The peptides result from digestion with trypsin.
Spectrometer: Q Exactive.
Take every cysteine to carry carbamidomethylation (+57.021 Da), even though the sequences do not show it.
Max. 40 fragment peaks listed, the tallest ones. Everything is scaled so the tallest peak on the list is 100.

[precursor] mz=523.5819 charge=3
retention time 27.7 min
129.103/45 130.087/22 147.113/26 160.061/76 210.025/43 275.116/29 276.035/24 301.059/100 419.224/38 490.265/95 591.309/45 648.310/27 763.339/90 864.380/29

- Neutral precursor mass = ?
  From (m/z − 1.00728) × 3 we get 1567.724 Da.

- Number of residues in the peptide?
  It contains 14 residues.

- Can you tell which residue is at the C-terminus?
  Residue: lysine (K).

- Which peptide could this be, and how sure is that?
  SQRFEDTNTASGQK, 99%

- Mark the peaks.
  m/z 490.265: y5+
m/z 763.339: b6+
m/z 591.309: y6+
m/z 129.103: y1-H2O+
m/z 419.224: y4+
m/z 864.380: b7+
m/z 648.310: b5+
m/z 147.113: y1+
m/z 130.087: y1-NH3+

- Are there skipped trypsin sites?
  1, located after R3.

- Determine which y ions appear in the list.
  y1, y4, y5 and y6.

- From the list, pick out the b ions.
  b5, b6 and b7.